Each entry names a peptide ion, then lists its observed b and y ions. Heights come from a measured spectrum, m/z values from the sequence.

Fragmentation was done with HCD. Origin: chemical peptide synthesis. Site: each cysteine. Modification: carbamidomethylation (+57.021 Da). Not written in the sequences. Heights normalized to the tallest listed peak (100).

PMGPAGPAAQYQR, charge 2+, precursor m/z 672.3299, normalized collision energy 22
[175.119] 6 "y1"
[229.101] 18 "b2"
[286.122] 17 "b3"
[303.178] 3 "y2"
[445.728] 2 "y8 2+"
[454.212] 22 "b5"
[466.241] 6 "y3"
[511.233] 29 "b6"
[529.773] 22 "y10 2+"
[558.283] 100 "y11 2+"
[594.299] 9 "y4"
[623.803] 25 "y12 2+"
[665.337] 10 "y5"
[679.323] 4 "b8"
[750.360] 6 "b9"
[833.426] 40 "y7"
[878.419] 3 "b10"
[890.448] 30 "y8"
[961.485] 6 "y9"
[1041.482] 2 "b11"
[1058.538] 16 "y10"
[1115.559] 34 "y11"

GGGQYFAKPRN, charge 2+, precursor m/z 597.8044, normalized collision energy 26
[133.061] 9 "y1"
[300.130] 35 "b4"
[386.215] 100 "y3"
[448.243] 11 "y7 2+"
[463.194] 21 "b5"
[512.272] 7 "y8 2+"
[514.310] 36 "y4"
[531.778] 19 "b10 2+"
[540.783] 67 "y9 2+"
[569.294] 15 "y10 2+"
[585.347] 67 "y5"
[610.262] 18 "b6"
[681.299] 21 "b7"
[732.415] 80 "y6"
[809.394] 13 "b8"
[895.478] 71 "y7"

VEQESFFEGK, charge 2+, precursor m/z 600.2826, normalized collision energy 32
[147.113] 26 "y1"
[204.134] 75 "y2"
[229.118] 94 "b2"
[333.177] 54 "y3"
[357.177] 21 "b3"
[357.676] 6 "y6 2+"
[480.245] 87 "y4"
[486.219] 14 "b4"
[486.227] 14 "y8 2+"
[627.314] 43 "y5"
[714.346] 100 "y6"
[843.388] 85 "y7"
[971.447] 93 "y8"
[1100.490] 34 "y9"

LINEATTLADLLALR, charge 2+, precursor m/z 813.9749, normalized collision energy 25
[175.119] 16 "y1"
[227.175] 33 "b2"
[288.203] 17 "y2"
[341.218] 22 "b3"
[359.240] 39 "y3"
[470.261] 26 "b4"
[472.324] 16 "y4"
[541.298] 28 "b5"
[585.408] 18 "y5"
[642.346] 12 "b6"
[700.435] 36 "y6"
[700.891] 6 "y13 2+"
[743.393] 15 "b7"
[771.472] 100 "y7"
[856.477] 8 "b8"
[884.556] 47 "y8"
[927.515] 6 "b9"
[985.604] 67 "y9"
[1042.542] 6 "b10"
[1086.652] 96 "y10"
[1157.689] 66 "y11"
[1286.731] 18 "y12"
[1400.774] 35 "y13"

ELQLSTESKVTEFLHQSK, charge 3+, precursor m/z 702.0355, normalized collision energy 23
[147.113] 5 "y1"
[234.145] 5 "y2"
[243.134] 19 "b2"
[371.193] 20 "b3"
[484.277] 5 "b4"
[571.309] 6 "b5"
[652.354] 5 "y11 2+"
[767.399] 21 "y13 2+"
[810.915] 100 "y14 2+"
[867.457] 71 "y15 2+"
[931.486] 46 "y16 2+"
[979.497] 16 "b17 2+"
[989.505] 8 "y8"

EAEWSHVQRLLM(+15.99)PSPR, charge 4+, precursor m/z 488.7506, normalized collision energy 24
[175.119] 2 "y1"
[201.087] 1 "b2"
[228.632] 2 "y4 2+"
[272.172] 8 "y2"
[359.204] 1 "y3"
[404.901] 1 "y10 3+"
[450.587] 13 "y11 3+"
[456.257] 18 "y4"
[479.598] 100 "y12 3+"
[493.284] 2 "y8 2+"
[541.624] 100 "y13 3+"
[557.313] 8 "y9 2+"
[584.638] 37 "y14 3+"
[603.292] 1 "y5"
[606.848] 9 "y10 2+"
[608.318] 8 "y15 3+"
[675.377] 3 "y11 2+"
[718.893] 2 "y12 2+"

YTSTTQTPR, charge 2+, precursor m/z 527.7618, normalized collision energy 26
[175.119] 1 "y1"
[265.118] 39 "b2"
[272.172] 9 "y2"
[301.666] 2 "y5 2+"
[352.150] 1 "b3"
[352.190] 1 "y6 2+"
[373.219] 9 "y3"
[395.706] 3 "y7 2+"
[446.230] 3 "y8 2+"
[453.198] 1 "b4"
[501.278] 12 "y4"
[554.246] 1 "b5"
[602.326] 19 "y5"
[682.304] 1 "b6"
[703.373] 18 "y6"
[783.352] 1 "b7"
[790.405] 100 "y7"
[891.453] 17 "y8"

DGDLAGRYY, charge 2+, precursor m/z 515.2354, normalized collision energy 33
[173.056] 20 "b2"
[182.081] 5 "y1"
[288.083] 57 "b3"
[345.145] 4 "y2"
[371.698] 1 "y6 2+"
[401.167] 4 "b4"
[472.204] 2 "b5"
[501.246] 3 "y3"
[558.267] 63 "y4"
[629.304] 100 "y5"
[685.326] 5 "b7"
[742.388] 31 "y6"
[848.390] 2 "b8"
[857.415] 8 "y7"

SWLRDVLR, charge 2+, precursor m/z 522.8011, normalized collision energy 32
[175.119] 100 "y1"
[274.119] 39 "b2"
[288.203] 6 "y2"
[329.669] 1 "b5 2+"
[329.703] 2 "y5 2+"
[379.203] 1 "b6 2+"
[386.245] 5 "y6 2+"
[387.203] 2 "b3"
[387.271] 50 "y3"
[479.285] 2 "y7 2+"
[502.298] 20 "y4"
[543.304] 7 "b4"
[658.331] 40 "b5"
[757.399] 22 "b6"
[870.483] 33 "b7"